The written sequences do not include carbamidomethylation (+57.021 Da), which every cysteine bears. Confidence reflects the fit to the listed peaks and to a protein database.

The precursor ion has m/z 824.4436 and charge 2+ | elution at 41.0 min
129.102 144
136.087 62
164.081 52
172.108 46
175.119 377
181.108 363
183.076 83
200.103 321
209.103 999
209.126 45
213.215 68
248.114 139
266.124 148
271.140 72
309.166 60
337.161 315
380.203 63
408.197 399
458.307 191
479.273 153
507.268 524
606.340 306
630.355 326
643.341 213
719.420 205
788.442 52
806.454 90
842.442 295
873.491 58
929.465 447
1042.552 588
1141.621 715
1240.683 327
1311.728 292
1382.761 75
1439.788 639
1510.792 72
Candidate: HAGAAVVLSPDGDIVAR (99%)
Modified residues: none | Theoretical neutral mass: 1646.8740 Da | Precursor error: -0.8 ppm | Observed mass: 1646.873 Da | Residues whose order the peaks leave open: H1-A2, P10-D11, G12-D13, I14-A16
Ion assignments: y1 175.119, y4 458.307, y6 630.355, y8 842.442, y9 929.465, y10 1042.552, y11 1141.621, y12 1240.683, y13 1311.728, y14 1382.761, y15 1439.788, b2 209.103, b3 266.124, b4 337.161, b5 408.197, b6 507.268, b7 606.340, b8 719.420, b9 806.454, b3-H2O 248.114, b9-H2O 788.442, a2 181.108, a4 309.166, a5 380.203, a6 479.273, int(AGA) 200.103, int(AGAA) 271.140

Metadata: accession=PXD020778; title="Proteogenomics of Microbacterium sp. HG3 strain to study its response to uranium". The sample comes from Microbacterium sp. Conditions of this sample: strain: HG3. The proteins were cleaved with trypsin. Mass spectrometer used: Q Exactive HF.